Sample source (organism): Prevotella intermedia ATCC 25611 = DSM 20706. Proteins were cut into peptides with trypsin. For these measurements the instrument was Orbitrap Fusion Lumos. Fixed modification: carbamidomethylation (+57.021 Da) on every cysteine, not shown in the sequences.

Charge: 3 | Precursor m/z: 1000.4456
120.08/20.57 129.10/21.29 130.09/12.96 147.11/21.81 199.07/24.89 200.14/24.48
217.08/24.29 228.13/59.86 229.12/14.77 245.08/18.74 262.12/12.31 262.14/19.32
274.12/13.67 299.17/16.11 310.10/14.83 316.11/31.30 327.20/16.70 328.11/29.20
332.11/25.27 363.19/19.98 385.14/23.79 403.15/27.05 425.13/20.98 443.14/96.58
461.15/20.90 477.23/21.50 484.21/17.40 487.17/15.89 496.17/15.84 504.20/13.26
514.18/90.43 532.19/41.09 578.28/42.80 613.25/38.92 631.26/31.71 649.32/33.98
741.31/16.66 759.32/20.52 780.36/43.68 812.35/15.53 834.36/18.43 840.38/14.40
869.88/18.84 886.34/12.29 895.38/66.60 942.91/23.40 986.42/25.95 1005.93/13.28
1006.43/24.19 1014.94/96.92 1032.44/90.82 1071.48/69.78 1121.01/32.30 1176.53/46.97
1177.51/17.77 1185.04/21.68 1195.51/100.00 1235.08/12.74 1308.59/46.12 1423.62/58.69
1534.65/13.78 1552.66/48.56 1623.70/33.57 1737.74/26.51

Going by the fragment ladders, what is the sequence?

The neutral mass is 2998.315 Da for the 3+ precursor at m/z 1000.4456.

y series, read from the C-terminus, starting from water plus a proton (19.018):
y1 147.11: +128.09 = K
y2 262.14: +115.03 = D
y3 363.19: +101.05 = T
y4 477.23: +114.04 = N
y5 578.28: +101.05 = T
y6 649.32: +71.04 = A
y7 780.36: +131.04 = M
y8 895.38: +115.02 = D
y9 1032.44: +137.06 = H
y10 1195.51: +163.07 = Y
y11 1308.59: +113.08 = L/I
y12 1423.62: +115.03 = D
y13 1552.66: +129.04 = E
y14 1623.70: +71.04 = A
y15 1737.74: +114.04 = N
End of the y ladder to MH+: 1261.58 = an unassigned stretch

Start at 1.007 (a proton) and follow the b series from the N-terminus:
b2 217.08: +216.07 = a gap that could be D + T, or E + S
b4 461.15: +244.07 = a gap that could be D + E, or M(+15.99) + P
b5 532.19: +71.04 = A
b6 631.26: +99.07 = V
b7 759.32: +128.06 = Q

b 759.32 plus y 1737.74 differs from the neutral mass plus two protons by 503.27 = an unassigned stretch

Sequence with mass gaps: (216.07 Da)(244.07 Da)AVQ(503.27 Da)NAEDLYHDMATNTDK. Read L as L or I.

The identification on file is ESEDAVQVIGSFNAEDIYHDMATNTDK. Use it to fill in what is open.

216.07: ES, 216.075 by calculation
244.07: ED, 244.070 by calculation
503.27: VIGSF, 503.274 by calculation
Calculated mass 2998.314 Da; observed 2998.315 Da.

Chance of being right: 99%
What each peak is: immonium F 120.08, y1-H2O 129.10, y1-NH3 130.09, y1 147.11, b2-H2O 199.07, internal VQ-CO 200.14, b2 217.08, internal VQ 228.13, internal DI 229.12, internal ED 245.08, internal FN 262.12, y2 262.14, internal AVQ 299.17, internal EDA 316.11, internal VQV 327.20, b3-H2O 328.11, internal SED 332.11, y3 363.19, internal SEDA 403.15, b4-H2O 443.14, b4 461.15, y4 477.23, a5 504.20, b5-H2O 514.18, b5 532.19, y5 578.28, b6-H2O 613.25, b6 631.26, y6 649.32, b7-H2O 741.31, b7 759.32, y7 780.36, y14^2 812.35, b8-H2O 840.38, y8 895.38, y16^2 942.91, y17^2 986.42, y18-H2O^2 1005.93, y18-NH3^2 1006.43, y18^2 1014.94, y9 1032.44, y19^2 1071.48, y20^2 1121.01, y21-NH3^2 1176.53, y21^2 1185.04, y10 1195.51, y11 1308.59, y12 1423.62, y13-H2O 1534.65, y13 1552.66, y14 1623.70, y15 1737.74